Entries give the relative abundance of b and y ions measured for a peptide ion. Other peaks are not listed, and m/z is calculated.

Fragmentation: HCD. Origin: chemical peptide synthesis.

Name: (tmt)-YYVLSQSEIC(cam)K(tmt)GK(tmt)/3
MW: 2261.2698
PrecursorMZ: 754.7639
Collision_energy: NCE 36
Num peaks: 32
376.276 37 y1+
393.234 82 b1+
395.781 13 y3++
433.297 53 y2+
475.797 29 y4++
532.339 48 y5++
556.297 85 b2+
596.860 12 y6++
640.376 31 y7++
655.365 100 b3+
704.405 21 y8++
747.921 69 y9++
768.449 65 b4+
790.555 19 y3+
804.463 69 y10++
853.997 43 y11++
855.481 30 b5+
915.497 18 b11++
935.529 61 y12++
944.008 8 b12++
950.586 45 y4+
983.540 17 b6+
1063.670 19 y5+
1070.572 13 b7+
1192.712 12 y6+
1199.615 29 b8+
1279.744 23 y7+
1312.699 12 b9+
1407.803 9 y8+
1472.729 4 b10+
1494.835 19 y9+
1607.919 8 y10+

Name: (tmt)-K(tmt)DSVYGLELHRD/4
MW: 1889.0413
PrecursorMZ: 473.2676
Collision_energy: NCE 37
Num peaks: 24
214.106 12 y3++
270.648 6 y4++
290.146 11 y2+
294.218 2 b1++
335.169 1 y5++
351.731 39 b2++
391.711 1 y6++
395.247 55 b3++
427.205 34 y3+
444.781 61 b4++
526.313 39 b5++
540.289 31 y4+
554.824 100 b6++
611.366 13 b7++
652.318 4 y11++
669.331 22 y5+
675.887 8 b8++
702.455 1 b2+
782.416 3 y6+
789.487 1 b3+
839.437 5 y7+
888.555 1 b4+
1002.500 1 y8+
1108.640 2 b6+

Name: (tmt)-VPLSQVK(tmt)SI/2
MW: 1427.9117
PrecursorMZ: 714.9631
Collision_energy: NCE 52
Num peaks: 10
329.239 100 b1+
426.291 8 b2+
539.375 6 b3+
576.392 17 y3+
626.407 6 b4+
675.460 6 y4+
754.466 4 b5+
803.519 2 y5+
890.551 4 y6+
1100.688 1 y8+